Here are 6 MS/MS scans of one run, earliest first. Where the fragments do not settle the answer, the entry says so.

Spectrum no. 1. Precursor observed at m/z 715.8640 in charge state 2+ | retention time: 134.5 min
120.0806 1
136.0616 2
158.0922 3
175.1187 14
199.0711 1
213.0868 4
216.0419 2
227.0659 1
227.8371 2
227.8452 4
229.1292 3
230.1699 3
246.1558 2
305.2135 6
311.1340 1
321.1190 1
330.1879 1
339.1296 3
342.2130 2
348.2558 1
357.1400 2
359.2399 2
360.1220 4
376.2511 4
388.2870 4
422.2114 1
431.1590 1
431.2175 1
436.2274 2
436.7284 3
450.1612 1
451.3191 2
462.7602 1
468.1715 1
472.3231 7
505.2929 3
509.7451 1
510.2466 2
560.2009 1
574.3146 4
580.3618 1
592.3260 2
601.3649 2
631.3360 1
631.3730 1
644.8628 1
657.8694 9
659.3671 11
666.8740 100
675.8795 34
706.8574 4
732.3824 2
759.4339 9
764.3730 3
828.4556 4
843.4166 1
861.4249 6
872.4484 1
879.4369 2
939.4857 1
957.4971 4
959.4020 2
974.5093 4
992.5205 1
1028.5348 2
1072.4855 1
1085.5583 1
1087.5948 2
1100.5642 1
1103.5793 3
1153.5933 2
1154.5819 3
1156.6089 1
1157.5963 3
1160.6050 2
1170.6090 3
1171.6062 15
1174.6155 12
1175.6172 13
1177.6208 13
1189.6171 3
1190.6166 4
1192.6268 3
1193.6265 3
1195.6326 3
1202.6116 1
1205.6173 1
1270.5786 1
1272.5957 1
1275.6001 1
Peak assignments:
158.0922 y1-NH3+
175.1187 y1+
229.1292 y2-NH3+
246.1558 y2+
305.2135 cleaved tag
342.2130 y3-NH3+
348.2558 a1+
359.2399 y3+
376.2511 b1+
472.3231 y4+
505.2929 b2+
574.3146 b3-H3PO4+
601.3649 y5+
631.3360 b4-H3PO4+
666.8740 prec-H3PO4++
706.8574 prec-H2O++
732.3824 b5-H3PO4+
759.4339 y7+
828.4556 y8-H3PO4+
861.4249 b6-H3PO4+
957.4971 y9-H3PO4+
959.4020 b6+
974.5093 b7-H3PO4+
1072.4855 b7+
1087.5948 b8-H3PO4+
Ranking:
  [+304.2071]-AES[+79.9663]GTELLAR: 0.98
Calculated mass: 1429.7139 Da; Backbone bonds with an ion: 8 of 9; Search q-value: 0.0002

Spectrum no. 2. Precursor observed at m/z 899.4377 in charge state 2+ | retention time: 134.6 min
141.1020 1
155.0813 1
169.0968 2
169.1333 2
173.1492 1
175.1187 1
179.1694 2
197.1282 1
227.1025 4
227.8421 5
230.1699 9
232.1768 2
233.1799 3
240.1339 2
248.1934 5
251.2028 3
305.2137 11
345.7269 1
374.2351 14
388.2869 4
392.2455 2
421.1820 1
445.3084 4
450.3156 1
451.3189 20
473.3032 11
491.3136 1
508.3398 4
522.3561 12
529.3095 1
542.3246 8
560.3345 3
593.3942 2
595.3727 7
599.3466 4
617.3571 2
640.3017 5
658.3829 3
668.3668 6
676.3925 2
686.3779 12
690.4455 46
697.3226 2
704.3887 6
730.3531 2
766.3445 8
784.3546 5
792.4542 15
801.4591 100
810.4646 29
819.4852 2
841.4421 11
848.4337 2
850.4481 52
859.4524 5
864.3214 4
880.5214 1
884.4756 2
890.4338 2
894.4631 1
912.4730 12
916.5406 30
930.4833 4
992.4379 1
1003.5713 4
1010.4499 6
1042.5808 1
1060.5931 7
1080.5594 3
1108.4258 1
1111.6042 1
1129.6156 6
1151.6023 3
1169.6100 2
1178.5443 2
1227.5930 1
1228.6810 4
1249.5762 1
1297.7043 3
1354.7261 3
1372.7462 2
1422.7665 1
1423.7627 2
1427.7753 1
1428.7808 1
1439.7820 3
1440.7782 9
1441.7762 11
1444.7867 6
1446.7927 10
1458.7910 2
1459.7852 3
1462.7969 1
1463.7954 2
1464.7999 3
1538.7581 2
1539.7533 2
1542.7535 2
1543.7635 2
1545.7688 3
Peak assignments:
240.1339 PAA internal
305.2137 cleaved tag
451.3189 y1+
473.3032 b2-H3PO4+
522.3561 y2+
593.3942 y3+
640.3017 b3-H3PO4+
690.4455 y4+
697.3226 b4-H3PO4+
784.3546 b5-H3PO4+
819.4852 y5+
850.4481 prec-H3PO4++
864.3214 b5-H2O+
890.4338 prec-H2O++
916.5406 y6+
1003.5713 y7+
1010.4499 b7-H3PO4+
1042.5808 y8-H2O+
1060.5931 y8+
1108.4258 b7+
1129.6156 y9-H3PO4+
1178.5443 b9-H3PO4+
1227.5930 y9+
1228.6810 y10-H3PO4+
1249.5762 b10-H3PO4+
Ranking:
  [+304.2071]-S[+79.9663]VS[+79.9663]GSPEPAAK[+304.2071]: 0.75
  [+304.2071]-S[+79.9663]VSGS[+79.9663]PEPAAK[+304.2071]: 0.20
Positional isomers that this scan does not fully resolve.

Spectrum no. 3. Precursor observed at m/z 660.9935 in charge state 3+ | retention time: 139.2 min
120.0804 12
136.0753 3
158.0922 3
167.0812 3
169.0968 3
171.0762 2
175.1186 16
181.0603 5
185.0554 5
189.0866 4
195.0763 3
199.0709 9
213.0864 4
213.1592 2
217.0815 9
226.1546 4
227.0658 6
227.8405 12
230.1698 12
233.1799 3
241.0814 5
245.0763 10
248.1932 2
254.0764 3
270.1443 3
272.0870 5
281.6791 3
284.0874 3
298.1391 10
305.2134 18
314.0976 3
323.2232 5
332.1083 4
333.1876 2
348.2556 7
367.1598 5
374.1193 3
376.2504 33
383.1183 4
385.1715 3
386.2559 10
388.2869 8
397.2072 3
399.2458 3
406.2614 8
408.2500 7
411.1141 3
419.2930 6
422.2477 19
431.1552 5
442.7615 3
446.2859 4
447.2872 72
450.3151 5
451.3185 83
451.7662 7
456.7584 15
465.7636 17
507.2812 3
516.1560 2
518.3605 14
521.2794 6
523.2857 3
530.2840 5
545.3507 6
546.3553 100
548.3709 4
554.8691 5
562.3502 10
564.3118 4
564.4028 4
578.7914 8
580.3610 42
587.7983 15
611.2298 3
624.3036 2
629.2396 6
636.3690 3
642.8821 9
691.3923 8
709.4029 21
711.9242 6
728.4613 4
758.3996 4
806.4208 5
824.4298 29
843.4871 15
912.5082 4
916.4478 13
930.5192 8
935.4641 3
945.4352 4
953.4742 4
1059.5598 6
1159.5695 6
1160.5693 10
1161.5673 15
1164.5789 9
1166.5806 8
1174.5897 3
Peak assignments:
189.0866 SE-CO internal
199.0709 SE-H2O internal
213.1592 VL internal
217.0815 SE internal
227.0658 ED-H2O internal
245.0763 ED internal
281.6791 y2-H2O++
305.2134 cleaved tag
314.0976 DSE-H2O internal
332.1083 DSE internal
348.2556 a1+
374.1193 EDE internal
376.2504 b1+
419.2930 a2+
447.2872 b2+
451.3185 y1+
518.3605 a3+
546.3553 b3+
562.3502 y2-H2O+
580.3610 y2+
691.3923 y3-H2O+
709.4029 y3+
728.4613 b5-H3PO4+
806.4208 y4-H2O+
824.4298 y4+
843.4871 b6-H3PO4+
930.5192 b7-H3PO4+
935.4641 y5-H2O+
953.4742 y5+
1059.5598 b8-H3PO4+
1174.5897 b9-H3PO4+
Ranking:
  [+304.2071]-AAVLS[+79.9663]DSEDEEK[+304.2071]: 0.98
Calculated mass: 1979.9586 Da; Backbone bonds with an ion: 8 of 11; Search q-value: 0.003

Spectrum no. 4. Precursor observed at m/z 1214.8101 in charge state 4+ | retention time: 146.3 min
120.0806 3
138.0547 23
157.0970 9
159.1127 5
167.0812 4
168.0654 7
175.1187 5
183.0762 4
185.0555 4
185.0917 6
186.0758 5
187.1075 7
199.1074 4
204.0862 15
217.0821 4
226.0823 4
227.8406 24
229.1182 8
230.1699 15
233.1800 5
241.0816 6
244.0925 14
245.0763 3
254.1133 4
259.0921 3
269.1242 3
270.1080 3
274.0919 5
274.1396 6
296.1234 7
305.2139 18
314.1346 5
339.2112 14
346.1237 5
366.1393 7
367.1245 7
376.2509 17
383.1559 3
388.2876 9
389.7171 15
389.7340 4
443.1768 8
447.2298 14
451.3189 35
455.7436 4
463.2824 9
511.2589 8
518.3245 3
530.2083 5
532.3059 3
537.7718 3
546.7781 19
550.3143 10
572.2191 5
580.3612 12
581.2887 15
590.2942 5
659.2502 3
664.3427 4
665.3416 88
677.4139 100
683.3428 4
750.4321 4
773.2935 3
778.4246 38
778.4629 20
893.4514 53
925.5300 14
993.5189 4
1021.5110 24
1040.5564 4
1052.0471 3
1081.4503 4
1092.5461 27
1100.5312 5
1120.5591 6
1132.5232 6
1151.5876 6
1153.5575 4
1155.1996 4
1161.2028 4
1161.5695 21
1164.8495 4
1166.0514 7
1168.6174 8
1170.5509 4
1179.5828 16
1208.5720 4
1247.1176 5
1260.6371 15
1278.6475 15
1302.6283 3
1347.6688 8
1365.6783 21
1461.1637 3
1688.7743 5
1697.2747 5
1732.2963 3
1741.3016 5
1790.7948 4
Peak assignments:
120.0806 immonium F
157.0970 SP-CO internal
159.1127 SV-CO internal
167.0812 SP-H2O internal
185.0917 SP internal
187.1075 SV internal
199.1074 TP internal
217.0821 SE internal
229.1182 DL internal
241.0816 EE-H2O internal
244.0925 DQ internal
259.0921 EE internal
274.1396 SVS internal
296.1234 PSE-H2O internal
305.2139 cleaved tag
314.1346 PSE internal
339.2112 y3++
346.1237 SEE internal
376.2509 b1+
389.7340 y4++
443.1768 PSEE internal
451.3189 y1+
463.2824 b2+
532.3059 b3-H2O+
550.3143 b3+
572.2191 PSEEE internal
580.3612 y2+
665.3416 b4+
677.4139 y3+
750.4321 a5+
778.4246 b5+
778.4629 y4+
893.4514 b6+
925.5300 y5+
993.5189 a7+
1021.5110 b7+
1040.5564 y6+
1092.5461 b8+
1100.5312 y13++
1151.5876 y7-NH3+
1161.5695 b9-H2O+
1168.6174 y7+
1179.5828 b9+
1208.5720 y15++
1260.6371 b10-H2O+
1278.6475 b10+
1347.6688 b11-H2O+
1365.6783 b11+
1697.2747 y25-H3PO4++
Ranking:
  [+304.2071]-ASSDLDQASVSPSEEENSESSSES[+79.9663]EK[+304.2071]TSDQDFTPEK[+304.2071]: 0.30
  [+304.2071]-ASSDLDQASVSPSEEENSESSSESEK[+304.2071]TS[+79.9663]DQDFTPEK[+304.2071]: 0.25
  [+304.2071]-ASSDLDQASVSPSEEENSESSSESEK[+304.2071]T[+79.9663]SDQDFTPEK[+304.2071]: 0.20
  [+304.2071]-ASSDLDQASVSPSEEENSESSS[+79.9663]ESEK[+304.2071]TSDQDFTPEK[+304.2071]: 0.10
Positional isomers that this scan does not fully resolve.

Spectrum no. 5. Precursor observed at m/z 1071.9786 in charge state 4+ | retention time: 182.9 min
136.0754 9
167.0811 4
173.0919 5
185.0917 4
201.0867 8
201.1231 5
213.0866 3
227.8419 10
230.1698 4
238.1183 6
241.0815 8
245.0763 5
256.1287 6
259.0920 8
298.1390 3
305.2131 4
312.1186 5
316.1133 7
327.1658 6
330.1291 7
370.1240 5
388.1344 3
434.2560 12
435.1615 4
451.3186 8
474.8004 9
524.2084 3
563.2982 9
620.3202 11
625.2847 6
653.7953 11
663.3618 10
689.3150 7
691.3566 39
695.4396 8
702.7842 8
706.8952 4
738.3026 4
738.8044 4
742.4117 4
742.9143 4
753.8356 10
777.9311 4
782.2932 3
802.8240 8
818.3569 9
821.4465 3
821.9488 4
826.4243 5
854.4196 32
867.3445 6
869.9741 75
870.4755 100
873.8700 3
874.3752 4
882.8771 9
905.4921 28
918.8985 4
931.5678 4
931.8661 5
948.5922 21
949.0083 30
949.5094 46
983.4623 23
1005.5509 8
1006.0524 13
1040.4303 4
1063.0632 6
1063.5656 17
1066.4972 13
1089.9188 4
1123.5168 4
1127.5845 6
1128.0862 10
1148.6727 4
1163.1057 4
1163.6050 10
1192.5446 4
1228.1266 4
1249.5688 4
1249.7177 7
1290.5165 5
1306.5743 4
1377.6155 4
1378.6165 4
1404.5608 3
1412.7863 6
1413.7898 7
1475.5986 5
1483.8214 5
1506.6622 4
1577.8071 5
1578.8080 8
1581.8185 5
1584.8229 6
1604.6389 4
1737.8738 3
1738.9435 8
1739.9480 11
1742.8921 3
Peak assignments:
136.0754 immonium Y
167.0811 PS-H2O internal
173.0919 TA internal
185.0917 PS internal
201.0867 AE internal
201.1231 LS internal
238.1183 SAP-H2O internal
241.0815 EE-H2O internal
245.0763 ED internal
256.1287 SAP internal
259.0920 EE internal
298.1390 AEP internal
305.2131 cleaved tag
312.1186 AEE-H2O internal
316.1133 AED internal
327.1658 APSA internal
330.1291 AEE internal
370.1240 EEE-H2O internal
388.1344 EEE internal
434.2560 b1+
451.3186 y1+
474.8004 y5++
563.2982 b2+
620.3202 b3+
663.3618 a4+
691.3566 b4+
695.4396 y3+
706.8952 y9++
742.4117 y10++
742.9143 y10++ iso1
777.9311 y11++
821.4465 y12++
821.9488 y12++ iso1
826.4243 a5+
854.4196 b5+
869.9741 y13++
870.4755 y13++ iso1
905.4921 y14++
931.5678 y5-NH3+
948.5922 y5+
949.0083 y15++
949.5094 y15++ iso1
983.4623 b6+
1005.5509 y16++
1006.0524 y16++ iso1
1063.0632 y17++
1066.4972 b7-H3PO4+
1123.5168 b8-H3PO4+
1127.5845 y18++
1128.0862 y18++ iso1
1148.6727 y7+
1163.1057 y19++
1163.6050 y19++ iso1
1249.7177 y8+
1290.5165 b9-H3PO4+
1404.5608 b11-H3PO4+
1412.7863 y9+
1413.7898 y9+ iso1
1475.5986 b12-H3PO4+
1483.8214 y10+
1604.6389 b13-H3PO4+
1738.9435 y13+
1739.9480 y13+ iso1
Ranking:
  [+304.2071]-EEGAYET[+79.9663]GS[+79.9663]GGAEEEAEDLSAPSAAYTAEPRPFK[+304.2071]: 0.99
Calculated mass: 4283.8958 Da; Backbone bonds with an ion: 22 of 33; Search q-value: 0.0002

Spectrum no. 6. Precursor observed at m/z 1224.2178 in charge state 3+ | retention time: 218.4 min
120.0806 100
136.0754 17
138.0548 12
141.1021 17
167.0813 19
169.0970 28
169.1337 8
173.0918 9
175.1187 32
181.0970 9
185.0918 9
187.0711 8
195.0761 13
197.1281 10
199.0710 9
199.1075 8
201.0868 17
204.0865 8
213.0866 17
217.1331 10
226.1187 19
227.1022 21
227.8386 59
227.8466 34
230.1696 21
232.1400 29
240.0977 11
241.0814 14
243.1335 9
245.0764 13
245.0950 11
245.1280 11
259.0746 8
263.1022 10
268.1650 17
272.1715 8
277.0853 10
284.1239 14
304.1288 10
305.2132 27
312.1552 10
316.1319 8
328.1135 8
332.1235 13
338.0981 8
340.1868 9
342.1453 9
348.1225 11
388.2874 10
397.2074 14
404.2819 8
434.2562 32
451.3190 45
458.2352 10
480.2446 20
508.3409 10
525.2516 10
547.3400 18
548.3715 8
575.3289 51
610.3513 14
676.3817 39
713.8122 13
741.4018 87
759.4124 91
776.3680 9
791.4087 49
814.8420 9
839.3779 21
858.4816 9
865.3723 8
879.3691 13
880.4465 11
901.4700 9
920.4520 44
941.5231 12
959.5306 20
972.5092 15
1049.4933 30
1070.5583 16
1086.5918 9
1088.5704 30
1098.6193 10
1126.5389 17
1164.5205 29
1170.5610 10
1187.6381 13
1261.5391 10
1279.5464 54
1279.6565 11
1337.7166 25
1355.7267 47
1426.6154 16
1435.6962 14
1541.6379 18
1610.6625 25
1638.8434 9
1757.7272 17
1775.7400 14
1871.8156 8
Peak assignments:
120.0806 immonium F
141.1021 PA-CO internal
167.0813 PS-H2O internal
169.0970 PA internal
169.1337 VP-CO internal
173.0918 AE-CO internal
175.1187 y1+
185.0918 PS internal
197.1281 VP internal
201.0868 AE internal
217.1331 PF-CO internal
232.1400 y2+
243.1335 LE internal
245.0764 ED internal
245.0950 M[+15.9949]P internal
245.1280 PF internal
259.0746 EM[+15.9949]-H2O internal
263.1022 DF internal
268.1650 PAV internal
277.0853 EM[+15.9949] internal
305.2132 cleaved tag
316.1319 M[+15.9949]PA internal
348.1225 AEM[+15.9949] internal
397.2074 PAVE internal
434.2562 b1+
547.3400 b2+
575.3289 y5+
676.3817 b3+
741.4018 y7-H2O+
759.4124 y7+
791.4087 b4+
858.4816 y8+
920.4520 b5+
941.5231 y9-H2O+
959.5306 y9+
1049.4933 b6+
1070.5583 y10-H2O+
1088.5704 y10+
1164.5205 b7+
1187.6381 y11+
1261.5391 b8-H2O+
1279.5464 b8+
1337.7166 y13-H2O+
1355.7267 y13+
1426.6154 b9+
1541.6379 b10+
1610.6625 b11-H3PO4+
1638.8434 y16-CH4SO+
1757.7272 b12-H3PO4+
Ranking:
  [+304.2071]-ELEDEEDDFDS[+79.9663]FIAEM[+15.9949]PAVETVPSPFVGR: 0.95
Calculated mass: 3669.6282 Da; Backbone bonds with an ion: 19 of 28; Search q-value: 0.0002

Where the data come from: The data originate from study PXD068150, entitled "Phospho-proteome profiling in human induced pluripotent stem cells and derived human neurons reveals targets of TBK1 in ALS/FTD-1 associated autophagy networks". The sample analysed here came from Homo sapiens. Conditions of this sample: method: TMTpro 18-plex, Orbitrap HCD MS2. The digest was prepared with trypsin. Fragmentation was done with HCD.